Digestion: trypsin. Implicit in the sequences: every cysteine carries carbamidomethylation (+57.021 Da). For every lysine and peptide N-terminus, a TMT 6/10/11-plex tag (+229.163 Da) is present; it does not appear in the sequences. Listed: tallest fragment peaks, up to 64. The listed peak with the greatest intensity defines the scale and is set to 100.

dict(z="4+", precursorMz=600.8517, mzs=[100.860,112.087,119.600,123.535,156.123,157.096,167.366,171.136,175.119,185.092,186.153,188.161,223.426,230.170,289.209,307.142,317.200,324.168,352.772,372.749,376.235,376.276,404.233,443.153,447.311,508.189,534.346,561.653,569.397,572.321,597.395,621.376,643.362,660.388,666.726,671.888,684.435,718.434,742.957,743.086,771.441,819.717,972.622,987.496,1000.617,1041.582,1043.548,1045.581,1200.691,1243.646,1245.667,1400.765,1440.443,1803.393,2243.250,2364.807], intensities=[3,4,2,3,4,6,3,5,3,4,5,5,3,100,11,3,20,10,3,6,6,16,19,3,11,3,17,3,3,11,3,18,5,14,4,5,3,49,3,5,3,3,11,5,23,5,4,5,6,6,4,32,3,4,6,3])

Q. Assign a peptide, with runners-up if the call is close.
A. SSPAAKPGSTPSRPSSAK
Estimated confidence: 0.99

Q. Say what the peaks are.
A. 376.276 y1 | 447.311 y2 | 534.346 y3 | 621.376 y4 | 718.434 y5 | 1400.765 y12 | 317.200 b1 | 404.233 b2 | 572.321 b4 | 643.362 b5 | 1000.617 b6 | 671.888 b10++ | 561.653 b13+++ | 1041.582 y8-NH3 | 289.209 a1 | 376.235 a2 | 972.622 a6 | 1200.691 precursor++ | 157.096 int(SP-CO) | 185.092 int(SP) | 597.395 int(PAAK) | 112.087 imm. R-NH3 | 230.170 cleaved tag